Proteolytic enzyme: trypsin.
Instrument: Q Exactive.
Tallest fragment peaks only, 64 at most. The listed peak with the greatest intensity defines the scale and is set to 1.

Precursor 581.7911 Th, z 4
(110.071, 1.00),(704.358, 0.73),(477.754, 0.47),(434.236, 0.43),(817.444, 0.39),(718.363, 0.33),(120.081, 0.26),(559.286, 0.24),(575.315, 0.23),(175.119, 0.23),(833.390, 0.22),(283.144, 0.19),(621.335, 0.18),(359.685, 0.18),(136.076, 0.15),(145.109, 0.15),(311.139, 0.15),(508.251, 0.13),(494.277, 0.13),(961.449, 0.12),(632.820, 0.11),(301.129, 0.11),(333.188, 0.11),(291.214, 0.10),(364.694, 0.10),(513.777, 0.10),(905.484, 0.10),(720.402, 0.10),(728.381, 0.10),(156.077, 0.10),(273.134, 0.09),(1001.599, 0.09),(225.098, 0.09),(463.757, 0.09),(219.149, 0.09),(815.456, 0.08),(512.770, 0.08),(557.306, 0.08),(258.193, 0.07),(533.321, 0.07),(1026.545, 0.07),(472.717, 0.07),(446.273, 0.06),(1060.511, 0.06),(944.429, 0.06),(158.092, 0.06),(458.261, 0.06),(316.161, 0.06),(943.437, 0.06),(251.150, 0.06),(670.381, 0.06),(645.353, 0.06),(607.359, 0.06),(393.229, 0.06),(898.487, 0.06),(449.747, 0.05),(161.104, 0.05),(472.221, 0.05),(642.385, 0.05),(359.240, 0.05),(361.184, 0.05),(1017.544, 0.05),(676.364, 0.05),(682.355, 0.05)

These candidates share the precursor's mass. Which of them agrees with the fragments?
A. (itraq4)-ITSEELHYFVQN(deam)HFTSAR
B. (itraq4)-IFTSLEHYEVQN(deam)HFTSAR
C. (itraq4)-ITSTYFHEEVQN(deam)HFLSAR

A, i.e. (itraq4)-ITSEELHYFVQN(deam)HFTSAR. Count the b and y ions that match: 18 for A, 11 for B and 5 for C.

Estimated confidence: 99%
Ion assignments:
175.119: y1
333.188: y3
434.236: y4
718.363: y6
359.685: y6 2+
833.390: y7
961.449: y8
1060.511: y9
258.193: b1
359.240: b2
446.273: b3
575.315: b4
704.358: b5
817.444: b6
477.754: b7 2+
559.286: b8 2+
632.820: b9 2+
682.355: b10 2+
158.092: y1-NH3
316.161: y3-NH3
943.437: y8-H2O
944.429: y8-NH3
472.221: y8-H2O 2+
472.717: y8-NH3 2+
557.306: b4-H2O
676.364: a5
251.150: int. LH
273.134: int. HY-CO
283.144: int. YF-CO
301.129: int. HY
311.139: int. YF
110.071: immonium H
120.081: immonium F
136.076: immonium Y
145.109: tag ion